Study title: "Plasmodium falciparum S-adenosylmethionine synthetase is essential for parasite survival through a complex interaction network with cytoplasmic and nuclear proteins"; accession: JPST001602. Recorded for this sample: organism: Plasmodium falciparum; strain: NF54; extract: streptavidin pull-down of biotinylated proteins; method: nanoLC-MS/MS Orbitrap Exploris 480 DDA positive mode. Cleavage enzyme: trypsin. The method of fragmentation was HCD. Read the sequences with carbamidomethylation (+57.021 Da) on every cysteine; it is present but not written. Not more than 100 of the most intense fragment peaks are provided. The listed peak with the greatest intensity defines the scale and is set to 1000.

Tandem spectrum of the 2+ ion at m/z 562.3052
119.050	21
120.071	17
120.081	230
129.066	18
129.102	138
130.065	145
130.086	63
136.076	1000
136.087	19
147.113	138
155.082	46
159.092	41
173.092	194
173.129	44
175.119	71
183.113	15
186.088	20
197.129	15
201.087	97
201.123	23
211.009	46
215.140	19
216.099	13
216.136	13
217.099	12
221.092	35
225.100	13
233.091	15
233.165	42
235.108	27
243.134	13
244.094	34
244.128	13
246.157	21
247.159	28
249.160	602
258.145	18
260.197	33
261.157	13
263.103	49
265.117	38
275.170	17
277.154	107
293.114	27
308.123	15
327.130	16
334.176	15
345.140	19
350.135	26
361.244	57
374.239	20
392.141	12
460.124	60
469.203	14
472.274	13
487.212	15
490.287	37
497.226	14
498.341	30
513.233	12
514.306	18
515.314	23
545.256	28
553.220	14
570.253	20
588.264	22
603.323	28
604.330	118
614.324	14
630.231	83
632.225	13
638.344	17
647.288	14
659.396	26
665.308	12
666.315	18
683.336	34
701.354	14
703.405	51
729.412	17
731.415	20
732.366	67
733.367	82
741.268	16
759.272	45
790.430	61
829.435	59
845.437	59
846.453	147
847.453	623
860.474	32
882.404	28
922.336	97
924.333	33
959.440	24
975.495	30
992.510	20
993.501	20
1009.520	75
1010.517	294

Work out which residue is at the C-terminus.
K = lysine.

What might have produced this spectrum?
IYGSVNETLK
ID confidence: secure, 99%

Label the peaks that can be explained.
y1-H2O = 129.102; y1-NH3 = 130.086; immonium Y = 136.076; y1 = 147.113; int(TL-H2O) = 197.129; int(TL) = 215.140; int(NE-CO) = 216.099; int(YG) = 221.092; int(NE) = 244.094; int(GSV) = 244.128; a2 = 249.160; y2 = 260.197; b2 = 277.154; int(YGS) = 308.123; int(NET-H2O) = 327.130; b3 = 334.176; int(NET) = 345.140; y3 = 361.244; y4-H2O = 472.274; y4 = 490.287; y5 = 604.330; y6 = 703.405; y7 = 790.430; y8-H2O = 829.435; y8 = 847.453; y9-H2O = 992.510; y9 = 1010.517

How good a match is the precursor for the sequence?
Calculated m/z 562.3033 implies an error of +3.3 ppm.

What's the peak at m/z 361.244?
The signal at m/z 361.244 is annotated y3: the last 3 residues (TLK), charge 1+.